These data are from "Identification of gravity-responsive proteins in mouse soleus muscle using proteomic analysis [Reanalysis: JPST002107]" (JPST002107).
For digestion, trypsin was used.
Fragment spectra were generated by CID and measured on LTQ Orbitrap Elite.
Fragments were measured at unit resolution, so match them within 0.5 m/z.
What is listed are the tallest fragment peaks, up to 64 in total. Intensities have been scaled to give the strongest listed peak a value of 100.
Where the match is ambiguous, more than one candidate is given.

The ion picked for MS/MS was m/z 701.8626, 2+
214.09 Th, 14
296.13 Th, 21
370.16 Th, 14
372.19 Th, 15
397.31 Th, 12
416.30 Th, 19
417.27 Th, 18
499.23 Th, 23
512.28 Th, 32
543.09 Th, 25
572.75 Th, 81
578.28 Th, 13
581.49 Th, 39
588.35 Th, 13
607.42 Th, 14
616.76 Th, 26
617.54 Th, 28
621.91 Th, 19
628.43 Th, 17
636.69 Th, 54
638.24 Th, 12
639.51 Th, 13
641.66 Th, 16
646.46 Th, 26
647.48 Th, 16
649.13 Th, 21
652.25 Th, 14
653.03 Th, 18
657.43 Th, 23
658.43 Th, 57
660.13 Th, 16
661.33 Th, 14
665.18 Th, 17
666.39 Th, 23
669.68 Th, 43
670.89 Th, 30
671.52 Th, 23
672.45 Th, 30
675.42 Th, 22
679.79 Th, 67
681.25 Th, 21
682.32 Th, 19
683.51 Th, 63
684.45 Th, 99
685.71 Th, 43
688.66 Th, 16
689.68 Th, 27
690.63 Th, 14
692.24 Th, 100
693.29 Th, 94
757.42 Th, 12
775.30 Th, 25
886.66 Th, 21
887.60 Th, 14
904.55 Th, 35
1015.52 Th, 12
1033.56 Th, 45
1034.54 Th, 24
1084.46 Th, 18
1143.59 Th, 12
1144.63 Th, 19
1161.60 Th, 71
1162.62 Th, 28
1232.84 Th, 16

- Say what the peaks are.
  416.30 y3
646.46 y5
904.55 y7
1033.56 y8
1161.60 y9
581.49 y9(2+)
370.16 b3
499.23 b4
1015.52 y8-H2O
1143.59 y9-H2O
214.09 a2
628.43 b5 or y5-H2O
757.42 b6 or y6-H2O
1034.54 y8 isotope
1162.62 y9 isotope

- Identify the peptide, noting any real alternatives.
  [+57.0215]-LAQEEETEKLR (strong, 85%)

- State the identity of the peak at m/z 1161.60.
  At m/z 1161.60 the ion is y9, which denotes the last 9 residues (QEEETEKLR), charge 1+.